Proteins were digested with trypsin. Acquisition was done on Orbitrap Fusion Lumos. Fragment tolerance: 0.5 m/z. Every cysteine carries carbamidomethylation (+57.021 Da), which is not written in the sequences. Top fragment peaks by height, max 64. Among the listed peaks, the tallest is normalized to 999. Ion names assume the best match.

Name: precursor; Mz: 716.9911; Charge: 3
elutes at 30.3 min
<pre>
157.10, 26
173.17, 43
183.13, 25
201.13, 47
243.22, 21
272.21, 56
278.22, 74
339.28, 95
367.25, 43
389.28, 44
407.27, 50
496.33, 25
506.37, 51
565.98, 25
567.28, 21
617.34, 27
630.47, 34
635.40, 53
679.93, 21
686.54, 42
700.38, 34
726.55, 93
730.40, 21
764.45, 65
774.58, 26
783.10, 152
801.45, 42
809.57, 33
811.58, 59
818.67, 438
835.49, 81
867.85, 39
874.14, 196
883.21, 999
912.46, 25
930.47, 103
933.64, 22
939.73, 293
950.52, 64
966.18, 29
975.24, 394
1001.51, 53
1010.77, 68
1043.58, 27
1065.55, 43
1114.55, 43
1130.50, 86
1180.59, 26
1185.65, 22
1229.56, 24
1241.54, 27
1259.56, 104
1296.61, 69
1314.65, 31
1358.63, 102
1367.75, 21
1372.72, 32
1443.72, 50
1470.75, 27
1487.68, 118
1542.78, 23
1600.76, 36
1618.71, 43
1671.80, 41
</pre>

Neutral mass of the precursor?
Result 2147.951 Da; calc: (m/z − 1.00728) × 3.

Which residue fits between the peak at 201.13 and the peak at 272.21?
The spacing of 71.08 matches alanine (A), whose residue mass is 71.04.

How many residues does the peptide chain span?
19 residues in total.

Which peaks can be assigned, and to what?
173.17 a2, 183.13 b2-H2O, 201.13 b2, 272.21 b3, 278.22 y2, 367.25 b4-H2O, 389.28 y3-H2O, 407.27 y3, 496.33 b5-H2O, 506.37 y4, 567.28 b6-H2O, 617.34 y5-H2O, 635.40 y5, 726.55 y12^2+, 764.45 y6, 783.10 y13^2+, 809.57 y14-H2O^2+, 818.67 y14^2+, 835.49 y7, 874.14 y15-H2O^2+, 883.21 y15^2+, 930.47 y16-H2O^2+, 939.73 y16^2+, 950.52 y8, 975.24 y17^2+, 1010.77 y18^2+, 1065.55 y9, 1180.59 y10, 1314.65 b12, 1367.75 b13-H2O

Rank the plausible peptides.
EAAIEALRDDDDAEEVEMK (prob. 99%)

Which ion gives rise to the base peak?
m/z 883.21 is identified as y15^2+, representing the last 15 residues (EALRDDDDAEEVEMK), charge 2+.

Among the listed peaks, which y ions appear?
y2, y3, y4, y5, y6, y7, y8, y9, y10, y12, y13, y14, y15, y16, y17 and y18.